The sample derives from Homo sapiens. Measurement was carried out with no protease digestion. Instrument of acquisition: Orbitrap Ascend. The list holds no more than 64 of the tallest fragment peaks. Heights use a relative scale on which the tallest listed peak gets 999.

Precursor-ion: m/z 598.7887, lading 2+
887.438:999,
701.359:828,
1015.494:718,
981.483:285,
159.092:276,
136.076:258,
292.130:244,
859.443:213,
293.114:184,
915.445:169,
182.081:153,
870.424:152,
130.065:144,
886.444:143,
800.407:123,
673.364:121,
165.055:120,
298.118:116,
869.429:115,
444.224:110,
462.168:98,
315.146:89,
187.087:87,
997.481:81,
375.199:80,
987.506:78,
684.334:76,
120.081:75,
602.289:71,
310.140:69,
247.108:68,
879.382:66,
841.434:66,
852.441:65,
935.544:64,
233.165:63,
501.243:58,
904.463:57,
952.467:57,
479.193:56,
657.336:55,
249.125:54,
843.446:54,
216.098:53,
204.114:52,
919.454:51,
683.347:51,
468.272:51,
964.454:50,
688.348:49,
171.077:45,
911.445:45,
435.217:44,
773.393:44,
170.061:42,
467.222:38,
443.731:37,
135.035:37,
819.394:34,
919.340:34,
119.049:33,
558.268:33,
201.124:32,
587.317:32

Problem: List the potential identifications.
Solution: NTERTVWQY
Confidence in the match: firm

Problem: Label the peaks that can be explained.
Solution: 136.076 (immonium Y), 159.092 (immonium W), 182.081 (y1), 201.124 (internal-TV), 216.098 (b2), 292.130 (y2-H2O), 293.114 (y2-NH3), 310.140 (y2), 315.146 (internal-WQ), 435.217 (b7-H2O^2+), 444.224 (b7^2+), 479.193 (y3-NH3), 501.243 (b4), 602.289 (b5), 673.364 (a6), 683.347 (b6-H2O), 684.334 (b6-NH3), 701.359 (b6), 852.441 (y6), 859.443 (a7), 869.429 (b7-H2O), 887.438 (b7), 964.454 (y7-NH3), 981.483 (y7), 987.506 (a8), 997.481 (b8-H2O), 1015.494 (b8)